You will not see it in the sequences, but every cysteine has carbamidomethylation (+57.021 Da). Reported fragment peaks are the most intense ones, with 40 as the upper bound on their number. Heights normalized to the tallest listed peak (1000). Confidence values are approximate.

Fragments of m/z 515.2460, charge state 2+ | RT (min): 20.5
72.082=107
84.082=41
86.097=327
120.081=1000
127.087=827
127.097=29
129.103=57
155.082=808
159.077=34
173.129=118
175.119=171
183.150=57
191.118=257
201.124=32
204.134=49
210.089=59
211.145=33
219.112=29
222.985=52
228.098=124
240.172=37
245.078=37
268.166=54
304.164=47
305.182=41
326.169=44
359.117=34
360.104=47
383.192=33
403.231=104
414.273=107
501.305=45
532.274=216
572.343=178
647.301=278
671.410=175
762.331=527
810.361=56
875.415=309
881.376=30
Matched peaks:
m/z 72.082: imm(V)
m/z 86.097: imm(L/I)
m/z 127.087: a2
m/z 155.082: b2
m/z 175.119: y1
m/z 183.150: internal-PL-CO
m/z 211.145: internal-PL
m/z 240.172: a3
m/z 245.078: internal-DE
m/z 268.166: b3
m/z 304.164: y2
m/z 360.104: internal-DDE
m/z 383.192: b4
m/z 403.231: y3
m/z 532.274: y4
m/z 647.301: y5
m/z 762.331: y6
m/z 875.415: y7
Interpretation: GPLDDEVER (confidence 99%)
Calculated monoisotopic mass: 1028.4775 Da
Precursor mass error: -0.0 ppm
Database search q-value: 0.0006
Measured neutral mass: 1028.477 Da
Order not shown by the fragments: G1-P2

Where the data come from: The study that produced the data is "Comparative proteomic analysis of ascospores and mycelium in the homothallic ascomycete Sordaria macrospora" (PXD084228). Taxon: Sordaria macrospora. Digestion of the proteins employed trypsin. Setup: Q Exactive HF, HCD.